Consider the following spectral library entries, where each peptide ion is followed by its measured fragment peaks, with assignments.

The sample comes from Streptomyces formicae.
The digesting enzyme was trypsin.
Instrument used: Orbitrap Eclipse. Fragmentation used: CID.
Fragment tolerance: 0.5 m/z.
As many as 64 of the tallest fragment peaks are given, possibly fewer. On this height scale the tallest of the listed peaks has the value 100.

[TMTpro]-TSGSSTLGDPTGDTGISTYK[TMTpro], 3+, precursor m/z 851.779
451.33 : 68 "y1"
452.29 : 11 "y1 iso1"
614.42 : 60 "y2"
615.39 : 24 "y2 iso1"
642.40 : 7
713.33 : 11
713.89 : 8
715.49 : 28 "y3"
716.59 : 9 "y3 iso1"
722.37 : 20
722.89 : 25 "y11 2+"
724.43 : 10 "b5"
766.54 : 18
767.48 : 15
782.29 : 6
782.80 : 7
791.29 : 22 "b14 2+"
792.00 : 30
802.49 : 100 "y4"
803.52 : 48 "y4 iso1"
808.42 : 12 "y13 2+"
808.82 : 12
809.28 : 8
810.91 : 19 "b15-H2O 2+"
811.45 : 28
817.41 : 8
819.87 : 11 "b15 2+"
820.35 : 16
825.27 : 8
825.71 : 8
826.35 : 9
834.27 : 34
840.09 : 59
867.45 : 7 "b16-H2O 2+"
867.91 : 10
868.44 : 11
876.43 : 34 "b16 2+"
876.94 : 82
877.52 : 24
911.04 : 8 "b17-H2O 2+"
911.47 : 6
920.03 : 14 "b17 2+"
920.42 : 16
920.87 : 7
938.53 : 25 "b7"
939.49 : 17 "b7 iso1"
952.43 : 6
952.92 : 11
953.48 : 6
961.45 : 17 "b18-H2O 2+"
961.95 : 23
962.43 : 9
972.55 : 10 "y6"
995.59 : 11 "b8"
1043.01 : 35 "b19-H2O 2+"
1043.50 : 86
1043.96 : 25
1044.29 : 6
1052.37 : 26 "b19 2+"
1110.58 : 55 "b9"
1111.65 : 40 "b9 iso1"
1112.54 : 8
1308.71 : 8 "b11"
1309.66 : 8
P(correct): 0.99

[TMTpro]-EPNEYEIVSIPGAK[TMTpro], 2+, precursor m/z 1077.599
434.28 : 9 "b1"
451.36 : 5 "y1"
522.37 : 2 "y2"
579.46 : 2 "y3"
645.38 : 1 "b3"
658.51 : 1
675.43 : 4
676.47 : 100 "y4"
677.44 : 7 "y4 iso1"
774.43 : 5 "b4"
789.56 : 6 "y5"
876.62 : 18 "y6"
877.56 : 2 "y6 iso1"
937.47 : 4 "b5"
975.66 : 9 "y7"
976.54 : 1 "y7 iso1"
1027.54 : 1
1038.47 : 1
1045.43 : 1
1051.63 : 1
1059.48 : 2
1060.19 : 1
1066.54 : 6 "b6"
1088.67 : 2
1179.65 : 18 "b7"
1180.59 : 3 "b7 iso1"
1217.78 : 3 "y9"
1278.65 : 32 "b8"
1279.66 : 4 "b8 iso1"
1347.71 : 11 "b9-H2O"
1348.66 : 2
1365.77 : 16 "b9"
1366.71 : 2 "b9 iso1"
1380.89 : 3 "y10"
1450.81 : 3 "a10"
1459.76 : 1
1460.40 : 4
1460.80 : 81 "b10-H2O"
1461.73 : 13 "b10-H2O iso1"
1462.15 : 2
1462.72 : 2
1478.81 : 20 "b10"
1479.82 : 3 "b10 iso1"
1509.83 : 1
1632.90 : 1 "b12"
1703.89 : 5 "b13"
1720.98 : 13 "y13"
1721.95 : 3 "y13 iso1"
1994.03 : 3
1995.03 : 2
1996.04 : 2
1997.09 : 3
1998.03 : 2
1999.14 : 3
1999.94 : 2
P(correct): 0.99

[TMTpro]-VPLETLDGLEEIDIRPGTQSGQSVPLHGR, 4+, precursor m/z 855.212
404.31 : 46 "b1"
413.79 : 11
422.74 : 12
423.24 : 6
470.33 : 23
479.33 : 12
565.31 : 6 "b8 2+"
579.36 : 37 "y5"
580.34 : 9 "y5 iso1"
614.42 : 19 "b3"
621.92 : 8 "b9 2+"
710.85 : 8
711.35 : 8 "y14 2+"
726.57 : 8
743.51 : 36 "b4"
744.52 : 10 "b4 iso1"
764.12 : 9
783.09 : 19 "y22 3+"
788.92 : 12
789.41 : 13 "y15 2+"
807.31 : 7
820.99 : 29
821.37 : 18 "y23 3+"
821.73 : 12
826.52 : 22 "b5-H2O"
827.51 : 12 "b5-H2O iso1"
829.29 : 20
834.53 : 9
844.51 : 29 "b5"
845.52 : 26
846.05 : 16
892.84 : 6 "y25 3+"
902.96 : 22 "y17 2+"
903.48 : 25
903.97 : 9
957.63 : 26 "b6"
958.61 : 12 "b6 iso1"
959.48 : 21 "y18 2+"
959.95 : 28
960.52 : 14
999.50 : 15
1000.08 : 25
1024.04 : 32 "y19 2+"
1024.56 : 47
1025.07 : 17
1025.45 : 7
1072.63 : 7 "b7"
1088.52 : 54
1089.05 : 73 "y20 2+"
1089.55 : 29
1090.07 : 10
1129.69 : 11 "b8"
1145.12 : 15 "y21 2+"
1145.63 : 19
1146.14 : 7
1174.11 : 11
1222.50 : 15
1223.13 : 8
1231.18 : 60 "y23 2+"
1231.67 : 100
1232.17 : 55
1232.62 : 10
1287.66 : 6 "y24 2+"
1288.19 : 7
P(correct): 0.99